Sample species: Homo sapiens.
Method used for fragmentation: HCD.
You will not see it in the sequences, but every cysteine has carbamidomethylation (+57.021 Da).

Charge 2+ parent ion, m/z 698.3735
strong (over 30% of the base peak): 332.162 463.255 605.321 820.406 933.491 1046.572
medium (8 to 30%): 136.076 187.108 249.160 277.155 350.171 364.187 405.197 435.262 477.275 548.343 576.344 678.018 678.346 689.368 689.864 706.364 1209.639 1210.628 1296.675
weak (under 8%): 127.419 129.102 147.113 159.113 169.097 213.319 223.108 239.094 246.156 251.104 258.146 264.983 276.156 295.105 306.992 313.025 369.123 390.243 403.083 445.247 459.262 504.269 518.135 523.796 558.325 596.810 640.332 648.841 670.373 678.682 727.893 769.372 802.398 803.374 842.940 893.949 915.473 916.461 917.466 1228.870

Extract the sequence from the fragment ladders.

In neutral form, the 2+ precursor at m/z 698.3735 has a mass of 1394.732 Da.

Beginning at water plus a proton (19.018), read the y ions from the C-terminus:
y1 147.113: +128.095 = K
y2 276.156: +129.043 = E
y3 405.197: +129.041 = E
y4 504.269: +99.072 = V
y5 605.321: +101.052 = T
y6 706.364: +101.043 = T
y7 820.406: +114.042 = N
y8 933.491: +113.085 = L/I
y9 1046.572: +113.081 = L/I
y10 1209.639: +163.067 = Y
y11 1296.675: +87.036 = S
From the end of the y ladder to the whole peptide (MH+): 99.06 = V

Reading the b ions from the N-terminus, with a proton (1.007) as the start:
b2 187.108: +186.101 = perhaps S + V (order unknown)
b3 350.171: +163.063 = Y
b4 463.255: +113.084 = L/I
b5 576.344: +113.089 = L/I

The peptide in the match is VSYLINTTVEEK, at 1394.729 Da by calculation. These steps cannot tell L from I.

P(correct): 99%
Assigned peaks: [(129.102, "y1-H2O"), (136.076, "imm. Y"), (147.113, "y1"), (159.113, "a2"), (169.097, "b2-H2O"), (187.108, "b2"), (223.108, "int. SY-CO"), (249.160, "int. YL-CO"), (251.104, "int. SY"), (258.146, "y2-H2O"), (276.156, "y2"), (277.155, "int. YL"), (332.162, "b3-H2O"), (350.171, "b3"), (364.187, "int. SYL"), (405.197, "y3"), (435.262, "a4"), (445.247, "b4-H2O"), (463.255, "b4"), (477.275, "int. SYLI"), (504.269, "y4"), (523.796, "y9^2+"), (548.343, "a5"), (558.325, "b5-H2O"), (576.344, "b5"), (596.810, "y10-NH3^2+"), (605.321, "y5"), (640.332, "y11-NH3^2+"), (648.841, "y11^2+"), (689.368, "prec-H2O^2+"), (689.864, "prec-NH3^2+"), (706.364, "y6"), (802.398, "y7-H2O"), (803.374, "y7-NH3"), (820.406, "y7"), (915.473, "y8-H2O"), (916.461, "y8-NH3"), (917.466, "y8-NH3 isotope"), (933.491, "y8"), (1046.572, "y9"), (1209.639, "y10"), (1296.675, "y11")]